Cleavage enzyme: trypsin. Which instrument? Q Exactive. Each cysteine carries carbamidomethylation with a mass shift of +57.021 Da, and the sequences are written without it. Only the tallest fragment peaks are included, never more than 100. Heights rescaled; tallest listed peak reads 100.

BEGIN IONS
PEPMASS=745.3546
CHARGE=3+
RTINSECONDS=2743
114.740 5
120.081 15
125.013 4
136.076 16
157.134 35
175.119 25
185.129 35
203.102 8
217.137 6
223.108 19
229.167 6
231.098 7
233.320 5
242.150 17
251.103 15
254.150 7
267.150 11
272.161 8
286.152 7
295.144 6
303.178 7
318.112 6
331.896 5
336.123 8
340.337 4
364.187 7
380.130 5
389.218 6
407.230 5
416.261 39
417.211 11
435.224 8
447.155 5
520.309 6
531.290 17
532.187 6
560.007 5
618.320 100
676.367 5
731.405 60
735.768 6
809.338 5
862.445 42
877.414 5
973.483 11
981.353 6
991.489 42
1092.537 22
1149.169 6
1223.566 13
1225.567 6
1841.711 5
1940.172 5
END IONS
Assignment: ALSYLQSTM[Oxidation]MTEMLSDLQR 0.95
Mods: oxidation on M9; Calculated mass: 2233.0429 Da; Backbone bonds with an ion: 14 of 18; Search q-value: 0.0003; Observed mass: 2233.042 Da; Residues the ladder does not order: A1-L2, L5-Q6, S7-M9
Peak identities:
175.119  y1
303.178  y2
416.261  y3
531.290  y4
618.320  y5
731.405  y6
862.445  y7
991.489  y8
1092.537  y9
1223.566  y10
185.129  b2
272.161  b3
435.224  b4
676.367  b6
286.152  y2-NH3
973.483  y8-H2O
254.150  b3-H2O
417.211  b4-H2O
1225.567  b11-H2O
157.134  a2
407.230  a4
203.102  int(TE-CO)
223.108  int(SY-CO)
231.098  int(TE)
242.150  int(LQ)
251.103  int(SY)
318.112  int(STM[Oxidation]-H2O)
336.123  int(STM[Oxidation])
364.187  int(LSY)
380.130  int(TM[Oxidation]M)
136.076  Y immonium